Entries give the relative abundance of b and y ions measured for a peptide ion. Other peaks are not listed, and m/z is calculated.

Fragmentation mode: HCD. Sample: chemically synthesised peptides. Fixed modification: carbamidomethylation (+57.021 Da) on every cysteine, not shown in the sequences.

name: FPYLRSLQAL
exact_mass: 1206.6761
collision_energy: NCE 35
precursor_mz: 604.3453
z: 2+
peaks:
- [132.102, 286, "y1"]
- [203.139, 269, "y2"]
- [245.128, 183, "b2"]
- [331.198, 24, "y3"]
- [382.708, 9, "b6^2"]
- [408.192, 46, "b3"]
- [439.250, 20, "b7^2"]
- [503.279, 92, "b8^2"]
- [521.276, 25, "b4"]
- [530.811, 220, "y9^2"]
- [531.314, 111, "y5"]
- [538.798, 26, "b9^2"]
- [677.377, 47, "b5"]
- [687.415, 183, "y6"]
- [764.409, 52, "b6"]
- [800.499, 390, "y7"]
- [877.493, 169, "b7"]
- [963.562, 999, "y8"]
- [1005.552, 264, "b8"]
- [1060.615, 404, "y9"]
- [1076.589, 77, "b9"]

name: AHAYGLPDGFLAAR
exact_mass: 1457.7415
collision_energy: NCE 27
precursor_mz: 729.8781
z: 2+
peaks:
- [175.119, 40, "y1"]
- [209.103, 972, "b2"]
- [246.156, 14, "y2"]
- [280.140, 700, "b3"]
- [317.193, 21, "y3"]
- [423.727, 8, "y8^2"]
- [430.277, 15, "y4"]
- [443.204, 167, "b4"]
- [500.225, 149, "b5"]
- [613.309, 489, "b6"]
- [634.367, 251, "y6"]
- [694.359, 235, "y13^2"]
- [710.362, 13, "b7"]
- [749.394, 26, "y7"]
- [825.389, 29, "b8"]
- [846.447, 999, "y8"]
- [959.531, 122, "y9"]
- [1016.552, 480, "y10"]
- [1029.479, 12, "b10"]
- [1142.563, 12, "b11"]
- [1179.616, 601, "y11"]
- [1213.600, 9, "b12"]
- [1250.653, 909, "y12"]
- [1284.637, 11, "b13"]

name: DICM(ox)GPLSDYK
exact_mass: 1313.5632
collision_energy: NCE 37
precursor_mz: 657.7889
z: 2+
peaks:
- [147.113, 995, "y1"]
- [229.118, 290, "b2"]
- [310.176, 999, "y2"]
- [389.149, 224, "b3"]
- [425.203, 220, "y3"]
- [512.235, 585, "y4"]
- [543.733, 133, "y9^2"]
- [722.372, 391, "y6"]
- [779.393, 902, "y7"]
- [926.429, 263, "y8"]
- [1086.459, 133, "y9"]

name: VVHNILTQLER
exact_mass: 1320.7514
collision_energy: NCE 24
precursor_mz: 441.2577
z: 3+
peaks:
- [175.119, 119, "y1"]
- [199.144, 58, "b2"]
- [209.126, 24, "y3^2"]
- [225.627, 7, "b4^2"]
- [273.156, 35, "y4^2"]
- [282.169, 56, "b5^2"]
- [304.162, 186, "y2"]
- [323.680, 110, "y5^2"]
- [336.203, 60, "b3"]
- [338.711, 44, "b6^2"]
- [380.222, 65, "y6^2"]
- [389.235, 82, "b7^2"]
- [417.246, 586, "y3"]
- [450.246, 212, "b4"]
- [453.264, 13, "b8^2"]
- [509.806, 4, "b9^2"]
- [545.304, 578, "y4"]
- [562.315, 43, "y9^2"]
- [563.330, 819, "b5"]
- [611.849, 16, "y10^2"]
- [646.352, 999, "y5"]
- [676.414, 196, "b6"]
- [759.436, 93, "y6"]
- [777.462, 35, "b7"]
- [872.520, 8, "y7"]
- [905.520, 23, "b8"]
- [986.563, 6, "y8"]

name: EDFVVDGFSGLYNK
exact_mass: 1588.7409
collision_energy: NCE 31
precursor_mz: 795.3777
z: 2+
peaks:
- [147.113, 309, "y1"]
- [245.077, 821, "b2"]
- [261.156, 384, "y2"]
- [392.145, 999, "b3"]
- [424.219, 257, "y3"]
- [491.214, 324, "b4"]
- [594.325, 168, "y5"]
- [681.357, 303, "y6"]
- [828.425, 167, "y7"]
- [885.446, 493, "y8"]
- [1000.473, 808, "y9"]
- [1099.542, 836, "y10"]
- [1198.610, 237, "y11"]

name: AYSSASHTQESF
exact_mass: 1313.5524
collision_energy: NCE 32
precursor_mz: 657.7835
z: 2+
peaks:
- [166.086, 999, "y1"]
- [235.108, 924, "b2"]
- [253.118, 798, "y2"]
- [322.140, 158, "b3"]
- [382.161, 37, "y3"]
- [409.172, 20, "b4"]
- [467.207, 14, "b9^2"]
- [480.209, 19, "b5"]
- [497.217, 13, "y9^2"]
- [510.219, 22, "y4"]
- [531.728, 34, "b10^2"]
- [567.241, 18, "b6"]
- [575.244, 12, "b11^2"]
- [611.267, 38, "y5"]
- [622.265, 14, "y11^2"]
- [704.300, 101, "b7"]
- [748.326, 157, "y6"]
- [805.348, 136, "b8"]
- [835.358, 181, "y7"]
- [906.395, 138, "y8"]
- [933.406, 183, "b9"]
- [993.427, 219, "y9"]
- [1062.449, 526, "b10"]
- [1080.459, 723, "y10"]
- [1149.481, 85, "b11"]
- [1243.523, 16, "y11"]

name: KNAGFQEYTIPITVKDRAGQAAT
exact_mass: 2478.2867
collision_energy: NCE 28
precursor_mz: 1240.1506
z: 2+
peaks:
- [518.272, 126, "b5"]
- [646.331, 88, "b6"]
- [674.358, 306, "y7"]
- [775.373, 316, "b7"]
- [789.385, 129, "y8"]
- [917.480, 214, "y9"]
- [917.489, 214, "y17^2"]
- [938.437, 145, "b8"]
- [981.518, 78, "y18^2"]
- [981.526, 78, "b17^2"]
- [1017.044, 54, "b18^2"]
- [1039.484, 105, "b9"]
- [1045.555, 69, "b19^2"]
- [1083.563, 54, "y20^2"]
- [1109.584, 205, "b20^2"]
- [1117.596, 177, "y11"]
- [1119.082, 330, "y21^2"]
- [1145.103, 204, "b21^2"]
- [1152.568, 673, "b10"]
- [1176.103, 329, "y22^2"]
- [1180.621, 380, "b22^2"]
- [1327.733, 999, "y13"]

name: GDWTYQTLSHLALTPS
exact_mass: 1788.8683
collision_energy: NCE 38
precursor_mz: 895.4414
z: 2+
peaks:
- [106.050, 9, "y1"]
- [173.056, 25, "b2"]
- [203.103, 999, "y2"]
- [304.150, 123, "y3"]
- [359.135, 42, "b3"]
- [460.183, 54, "b4"]
- [623.246, 13, "b5"]
- [852.352, 12, "b7"]
- [1052.468, 13, "b9"]
- [1189.527, 36, "b10"]
- [1302.611, 53, "b11"]
- [1373.648, 55, "b12"]
- [1486.733, 13, "b13"]

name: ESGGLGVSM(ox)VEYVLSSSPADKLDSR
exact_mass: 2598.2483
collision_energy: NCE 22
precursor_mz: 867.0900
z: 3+
peaks:
- [175.119, 54, "y1"]
- [262.151, 124, "y2"]
- [331.125, 60, "b4"]
- [444.209, 265, "b5"]
- [501.230, 63, "b6"]
- [600.299, 145, "b7"]
- [638.331, 25, "y12^2"]
- [769.396, 35, "y14^2"]
- [804.421, 47, "y7"]
- [833.918, 90, "y15^2"]
- [883.452, 88, "y16^2"]
- [956.970, 88, "y17^2"]
- [1000.486, 980, "y18^2"]
- [1050.020, 214, "y19^2"]
- [1078.531, 999, "y20^2"]
- [1112.046, 87, "b22^2"]
- [1135.073, 82, "y21^2"]
- [1163.583, 40, "y22^2"]
- [1192.094, 94, "y23^2"]

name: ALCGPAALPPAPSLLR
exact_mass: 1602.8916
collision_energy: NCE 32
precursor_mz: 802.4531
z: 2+
peaks:
- [175.119, 18, "y1"]
- [185.128, 27, "b2"]
- [288.203, 7, "y2"]
- [345.159, 36, "b3"]
- [401.287, 3, "y3"]
- [402.181, 18, "b4"]
- [425.761, 53, "y8^2"]
- [488.319, 1, "y4"]
- [499.233, 12, "b5"]
- [570.270, 85, "b6"]
- [585.372, 46, "y5"]
- [601.866, 6, "y12^2"]
- [641.308, 115, "b7"]
- [753.462, 52, "y7"]
- [754.392, 40, "b8"]
- [850.515, 999, "y8"]
- [963.599, 163, "y9"]
- [1019.534, 2, "b11"]
- [1034.636, 75, "y10"]
- [1105.673, 16, "y11"]
- [1202.726, 76, "y12"]
- [1259.747, 81, "y13"]
- [1419.778, 12, "y14"]
- [1429.787, 1, "b15"]

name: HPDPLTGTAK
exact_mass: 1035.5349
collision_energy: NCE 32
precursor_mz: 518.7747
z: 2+
peaks:
- [147.113, 580, "y1"]
- [218.150, 154, "y2"]
- [235.119, 753, "b2"]
- [319.198, 52, "y3"]
- [331.169, 53, "b6^2"]
- [344.205, 164, "y7^2"]
- [350.146, 268, "b3"]
- [376.219, 91, "y4"]
- [450.245, 643, "y9^2"]
- [477.267, 163, "y5"]
- [687.404, 999, "y7"]
- [718.352, 56, "b7"]
- [802.430, 328, "y8"]
- [890.437, 105, "b9"]
- [899.483, 784, "y9"]

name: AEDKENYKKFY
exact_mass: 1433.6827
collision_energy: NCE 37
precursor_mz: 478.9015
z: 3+
peaks:
- [182.081, 999, "y1"]
- [201.087, 498, "b2"]
- [293.173, 57, "y4^2"]
- [316.114, 75, "b3"]
- [329.150, 742, "y2"]
- [374.705, 54, "y5^2"]
- [431.727, 29, "y6^2"]
- [444.209, 32, "b4"]
- [457.245, 355, "y3"]
- [496.248, 36, "y7^2"]
- [553.777, 27, "b9^2"]
- [560.295, 171, "y8^2"]
- [573.251, 75, "b5"]
- [585.340, 195, "y4"]
- [617.809, 143, "y9^2"]
- [627.312, 27, "b10^2"]
- [682.330, 72, "y10^2"]
- [687.294, 63, "b6"]
- [748.403, 63, "y5"]
- [850.358, 38, "b7"]
- [862.446, 68, "y6"]
- [978.453, 19, "b8"]
- [991.488, 81, "y7"]

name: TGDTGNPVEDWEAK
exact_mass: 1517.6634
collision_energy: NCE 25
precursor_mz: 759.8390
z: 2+
peaks:
- [147.113, 26, "y1"]
- [159.076, 27, "b2"]
- [218.150, 71, "y2"]
- [274.103, 101, "b3"]
- [347.193, 37, "y3"]
- [375.151, 91, "b4"]
- [432.173, 52, "b5"]
- [487.235, 39, "y8^2"]
- [533.272, 71, "y4"]
- [544.256, 14, "y9^2"]
- [546.215, 215, "b6"]
- [623.291, 30, "y11^2"]
- [643.268, 15, "b7"]
- [648.299, 88, "y5"]
- [680.804, 32, "y12^2"]
- [709.315, 11, "y13^2"]
- [742.337, 61, "b8"]
- [777.341, 128, "y6"]
- [871.379, 27, "b9"]
- [876.410, 42, "y7"]
- [973.463, 999, "y8"]
- [986.406, 31, "b10"]
- [1087.505, 112, "y9"]
- [1144.527, 149, "y10"]
- [1172.485, 10, "b11"]
- [1245.575, 55, "y11"]
- [1301.528, 26, "b12"]
- [1360.602, 15, "y12"]
- [1372.565, 4, "b13"]

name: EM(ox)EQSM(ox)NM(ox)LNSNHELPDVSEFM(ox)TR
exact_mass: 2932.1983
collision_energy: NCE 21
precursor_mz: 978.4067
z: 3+
peaks:
- [175.119, 19, "y1"]
- [276.167, 24, "y2"]
- [277.085, 154, "b2"]
- [406.128, 65, "b3"]
- [423.202, 23, "y3"]
- [534.186, 96, "b4"]
- [549.250, 460, "y9^2"]
- [570.270, 69, "y4"]
- [605.792, 49, "y10^2"]
- [621.218, 27, "b5"]
- [699.313, 68, "y5"]
- [738.843, 114, "y12^2"]
- [768.254, 25, "b6"]
- [786.345, 236, "y6"]
- [795.865, 88, "y13^2"]
- [797.800, 13, "b13^2"]
- [839.380, 429, "y14^2"]
- [862.321, 82, "b14^2"]
- [882.297, 20, "b7"]
- [885.413, 139, "y7"]
- [896.402, 564, "y15^2"]
- [918.863, 392, "b15^2"]
- [952.944, 354, "y16^2"]
- [967.390, 152, "b16^2"]
- [1000.440, 43, "y8"]
- [1024.903, 53, "b17^2"]
- [1026.462, 215, "y17^2"]
- [1029.332, 31, "b8"]
- [1074.438, 77, "b18^2"]
- [1083.483, 435, "y18^2"]
- [1097.493, 999, "y9"]
- [1142.416, 34, "b9"]
- [1157.001, 265, "y19^2"]
- [1182.475, 16, "b20^2"]
- [1200.517, 779, "y20^2"]
- [1210.577, 72, "y10"]
- [1264.546, 149, "y21^2"]
- [1329.068, 290, "y22^2"]
- [1339.620, 30, "y11"]